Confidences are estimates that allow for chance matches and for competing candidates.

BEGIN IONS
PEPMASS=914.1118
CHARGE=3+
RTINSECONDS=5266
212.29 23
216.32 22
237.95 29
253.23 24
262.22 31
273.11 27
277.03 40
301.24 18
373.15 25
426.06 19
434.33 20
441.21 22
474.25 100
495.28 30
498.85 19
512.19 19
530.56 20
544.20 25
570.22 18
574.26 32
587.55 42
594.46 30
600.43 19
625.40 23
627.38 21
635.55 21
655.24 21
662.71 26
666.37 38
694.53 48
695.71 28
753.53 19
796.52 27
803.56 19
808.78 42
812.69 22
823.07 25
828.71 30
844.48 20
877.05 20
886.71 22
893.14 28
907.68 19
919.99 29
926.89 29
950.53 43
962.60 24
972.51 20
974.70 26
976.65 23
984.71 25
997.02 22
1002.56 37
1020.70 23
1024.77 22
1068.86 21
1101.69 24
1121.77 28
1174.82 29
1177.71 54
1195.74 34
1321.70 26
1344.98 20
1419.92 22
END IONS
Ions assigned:
262.22: y2 +DK
474.25: y4 +PD
237.95: y4 2+
587.55: y5 +L
803.56: y7 +ES
950.53: y8 +F
1177.71: y10 +VQ
1321.70: y12 +GS
694.53: b6
1020.70: b10
1419.92: b14
1002.56: b10-H2O
1101.69: b11-H2O
823.07: b17-H2O 2+
695.71: b6 13C
Candidates:
1. IGWHSLPGATVDNAGSVQFESLPDDK | 90%
Formula: C121H182N32O41
Error: -0.2 ppm
Explained intensity: 31%
Taxon: Deinococcus radiodurans
Neutral mass: 2739.314 Da

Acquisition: Biological source: Deinococcus radiodurans R1 = ATCC 13939 = DSM 20539. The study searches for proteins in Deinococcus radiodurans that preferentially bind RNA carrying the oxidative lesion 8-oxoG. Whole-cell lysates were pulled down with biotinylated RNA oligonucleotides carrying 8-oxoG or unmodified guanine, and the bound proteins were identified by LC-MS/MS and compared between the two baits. Proteins were cut into peptides with trypsin. Ion dissociation was performed by HCD. MS2 resolution: low (0.5 m/z tolerance).